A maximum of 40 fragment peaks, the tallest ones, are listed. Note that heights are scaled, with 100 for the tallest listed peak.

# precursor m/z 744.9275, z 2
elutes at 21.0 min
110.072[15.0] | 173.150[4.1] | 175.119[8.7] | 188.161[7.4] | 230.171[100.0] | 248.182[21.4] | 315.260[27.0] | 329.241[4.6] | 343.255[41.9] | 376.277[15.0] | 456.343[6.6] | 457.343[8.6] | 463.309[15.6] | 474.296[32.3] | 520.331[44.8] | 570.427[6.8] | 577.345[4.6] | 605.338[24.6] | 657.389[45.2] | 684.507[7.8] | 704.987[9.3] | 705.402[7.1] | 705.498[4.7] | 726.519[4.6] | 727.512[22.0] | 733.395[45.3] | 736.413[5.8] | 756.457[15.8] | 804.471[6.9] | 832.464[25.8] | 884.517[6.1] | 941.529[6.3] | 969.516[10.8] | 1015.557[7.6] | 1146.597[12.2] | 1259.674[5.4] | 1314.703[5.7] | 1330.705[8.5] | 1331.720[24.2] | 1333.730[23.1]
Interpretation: [+229.1629]-IMMQVHGSK[+229.1629] (confidence 0.99)
Cleavages seen: 8 of 8
Protein: Mitochondrial adenyl nucleotide antiporter SLC25A24 (SLC25A24, Q6NUK1)
Protein positions: 220-228
Protein's organism: Homo sapiens
Observed mass: 1487.840 Da
Stretches of unproven order: none
Interpreted peaks: 110.072 = immonium H, 230.171 = whole tag, 315.260 = a1, 343.255 = b1, 376.277 = y1, 463.309 = y2, 474.296 = b2, 520.331 = y3, 577.345 = a3, 605.338 = b3, 657.389 = y4, 705.402 = a4, 733.395 = b4, 736.413 = prec-NH3++, 756.457 = y5, 804.471 = a5, 832.464 = b5, 884.517 = y6, 941.529 = a6, 969.516 = b6, 1015.557 = y7, 1146.597 = y8

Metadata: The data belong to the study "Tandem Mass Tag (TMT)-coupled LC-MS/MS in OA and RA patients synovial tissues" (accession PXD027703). The specimen is from Homo sapiens. Recorded for this sample: run type: fraction series; material: synovial tissue; mixed groups: rheumatoid arthritis pools and osteoarthritis pools; extract: high pH reversed-phase peptide fraction. The enzyme used for digestion was trypsin. Fragmentation: HCD; instrument: Q Exactive.